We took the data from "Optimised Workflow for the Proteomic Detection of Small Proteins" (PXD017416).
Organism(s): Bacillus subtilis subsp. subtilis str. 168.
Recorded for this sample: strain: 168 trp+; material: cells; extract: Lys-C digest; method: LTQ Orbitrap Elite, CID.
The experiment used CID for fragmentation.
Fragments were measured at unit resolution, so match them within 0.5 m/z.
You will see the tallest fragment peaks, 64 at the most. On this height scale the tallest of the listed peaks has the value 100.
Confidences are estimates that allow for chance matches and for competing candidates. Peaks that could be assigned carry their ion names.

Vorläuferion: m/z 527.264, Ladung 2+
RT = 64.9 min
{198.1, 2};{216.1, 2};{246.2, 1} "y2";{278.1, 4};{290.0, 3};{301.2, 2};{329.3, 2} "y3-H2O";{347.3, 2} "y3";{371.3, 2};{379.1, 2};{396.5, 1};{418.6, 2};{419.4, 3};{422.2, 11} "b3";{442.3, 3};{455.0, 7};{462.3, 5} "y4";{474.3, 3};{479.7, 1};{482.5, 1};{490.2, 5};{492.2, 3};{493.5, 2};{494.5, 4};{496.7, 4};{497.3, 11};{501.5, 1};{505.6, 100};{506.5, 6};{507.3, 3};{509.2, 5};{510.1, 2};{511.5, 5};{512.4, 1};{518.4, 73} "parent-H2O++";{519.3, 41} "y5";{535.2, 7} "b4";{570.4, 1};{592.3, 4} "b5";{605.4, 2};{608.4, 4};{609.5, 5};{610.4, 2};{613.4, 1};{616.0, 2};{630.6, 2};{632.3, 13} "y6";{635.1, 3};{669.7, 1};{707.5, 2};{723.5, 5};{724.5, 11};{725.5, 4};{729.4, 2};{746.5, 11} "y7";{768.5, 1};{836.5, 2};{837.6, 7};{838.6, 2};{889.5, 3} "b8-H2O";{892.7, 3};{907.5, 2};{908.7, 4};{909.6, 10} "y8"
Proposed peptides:
1. [Carbamyl]-TYNIGDTVK, 90%
Modifications: carbamylation on the N-terminus
Theoretical neutral mass: 1052.5138 Da
Intensity explained: 41%
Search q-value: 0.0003
Protein's organism: Bacillus subtilis
Order not fixed by the main ion series: V8-K9